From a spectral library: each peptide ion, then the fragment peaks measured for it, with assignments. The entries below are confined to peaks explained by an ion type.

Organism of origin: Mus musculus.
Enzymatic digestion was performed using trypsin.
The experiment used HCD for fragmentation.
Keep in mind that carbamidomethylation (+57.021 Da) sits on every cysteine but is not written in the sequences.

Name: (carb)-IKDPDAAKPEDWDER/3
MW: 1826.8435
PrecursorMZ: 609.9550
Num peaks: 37
129.10 100 a1
157.10 5 b1
175.12 7 y1
185.09 4 internal DP-28
199.11 4 internal PE-28
200.14 5 internal AK
209.09 2 internal PE-18
213.09 8 internal DP
227.10 3 internal PE
244.13 6 internal KD
268.17 3 b2-17
284.12 16 internal PDA
304.16 38 y2
328.11 6 internal DPD
342.13 2 internal PED
355.16 13 internal PDAA
383.19 3 b3-17
399.15 7 internal DPDA
400.22 4 b3
419.19 2 y3
473.70 7 y7^2
483.26 4 internal PDAAK
537.75 2 y8^2
557.93 2 y14^3
605.27 10 y4
643.24 3 internal PEDWD
714.82 22 y12^2
720.30 7 y5
772.34 7 y13^2
836.38 3 y14^2
849.33 6 y6
929.37 2 y7-17
946.39 69 y7
1074.49 7 y8
1145.52 7 y9
1216.56 3 y10
1331.59 1 y11
Estimated confidence: very likely, 90%